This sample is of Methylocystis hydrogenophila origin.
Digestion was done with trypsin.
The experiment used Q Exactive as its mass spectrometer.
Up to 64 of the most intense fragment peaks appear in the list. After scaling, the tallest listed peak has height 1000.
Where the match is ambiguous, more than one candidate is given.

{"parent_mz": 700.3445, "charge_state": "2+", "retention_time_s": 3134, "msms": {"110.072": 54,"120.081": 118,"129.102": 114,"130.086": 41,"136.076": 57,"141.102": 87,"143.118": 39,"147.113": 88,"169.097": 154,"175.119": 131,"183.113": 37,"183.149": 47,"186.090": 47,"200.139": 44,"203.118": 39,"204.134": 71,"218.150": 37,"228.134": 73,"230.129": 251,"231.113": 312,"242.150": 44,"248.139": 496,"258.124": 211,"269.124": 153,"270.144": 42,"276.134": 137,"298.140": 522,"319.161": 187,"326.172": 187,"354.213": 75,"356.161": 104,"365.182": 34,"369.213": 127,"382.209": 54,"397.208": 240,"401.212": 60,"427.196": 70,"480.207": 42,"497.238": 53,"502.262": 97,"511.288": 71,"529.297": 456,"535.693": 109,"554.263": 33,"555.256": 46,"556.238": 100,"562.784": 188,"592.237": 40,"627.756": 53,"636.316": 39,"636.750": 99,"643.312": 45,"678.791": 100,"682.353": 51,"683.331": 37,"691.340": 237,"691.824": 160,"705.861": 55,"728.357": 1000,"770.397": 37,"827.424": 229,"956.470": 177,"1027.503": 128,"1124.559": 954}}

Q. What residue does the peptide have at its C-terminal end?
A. Arginine, symbol R.

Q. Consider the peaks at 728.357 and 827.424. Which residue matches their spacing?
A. Observed difference: 99.067. Matching residue: valine (V). Residue mass: 99.068.

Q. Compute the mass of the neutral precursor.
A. 1398.674 Da, found by subtracting 1.00728 from the m/z and multiplying the difference by 2.

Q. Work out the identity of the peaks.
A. y1+ 175.119 | y3+ 401.212 | y4+ 502.262 | y6+ 728.357 | y7+ 827.424 | y8+ 956.470 | y9+ 1027.503 | y10+ 1124.559 | y10++ 562.784 | y11++ 636.316 | b2+ 276.134 | b2-H2O+ 258.124 | b3-NH3+ 356.161 | b4-NH3+ 427.196 | b5-H2O+ 555.256 | b5-NH3+ 556.238 | a2+ 248.139 | precursor-H2O++ 691.340 | int. PA-CO 141.102 | int. PA 169.097 | int. PAE 298.140 | int. EVP 326.172 | int. PAEV 397.208 | imm. F 120.081

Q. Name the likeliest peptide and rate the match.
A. {"QFPAEVPETPER": "99%"}

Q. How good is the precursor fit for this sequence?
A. That is an error of -2.5 ppm, since the calculated m/z is 700.3462.

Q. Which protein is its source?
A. SDR family oxidoreductase (EHO51_09755, A0A3G8M723, Methylocystis rosea), residues 272 to 283; the same sequence is also encoded elsewhere (other genes: 1).